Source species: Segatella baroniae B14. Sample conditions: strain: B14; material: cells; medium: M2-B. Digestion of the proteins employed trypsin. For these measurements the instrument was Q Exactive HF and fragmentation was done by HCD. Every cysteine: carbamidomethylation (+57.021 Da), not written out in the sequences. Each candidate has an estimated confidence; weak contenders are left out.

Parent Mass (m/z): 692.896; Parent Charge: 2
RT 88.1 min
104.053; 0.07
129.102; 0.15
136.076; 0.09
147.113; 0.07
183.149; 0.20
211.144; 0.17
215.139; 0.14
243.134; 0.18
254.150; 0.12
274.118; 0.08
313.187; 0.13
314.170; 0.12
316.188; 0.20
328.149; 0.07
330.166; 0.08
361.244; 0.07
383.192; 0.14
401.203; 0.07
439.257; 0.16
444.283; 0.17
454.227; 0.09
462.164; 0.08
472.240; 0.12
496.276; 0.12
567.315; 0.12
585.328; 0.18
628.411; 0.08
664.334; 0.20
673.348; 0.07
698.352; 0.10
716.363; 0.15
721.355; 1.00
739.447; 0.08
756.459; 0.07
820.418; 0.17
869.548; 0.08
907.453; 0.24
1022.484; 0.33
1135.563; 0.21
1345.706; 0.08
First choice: IESWLQAIKPSL
Probability: 99%
Matched intensity: 18% | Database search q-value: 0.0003 | Source protein: Flavodoxin (PBR_2474, D8DZB4) | Organism: Segatella baroniae | Order not shown by the fragments: I1-E2, A7-I8, P10-L12
Fragment matches:
| m/z | ion |
|---|---|
| 215.139 | a2 |
| 243.134 | b2 |
| 316.188 | y3 |
| 330.166 | b3 |
| 444.283 | y4 |
| 628.411 | y6 |
| 739.447 | y7-NH3 |
| 756.459 | y7 |
| 869.548 | y8 |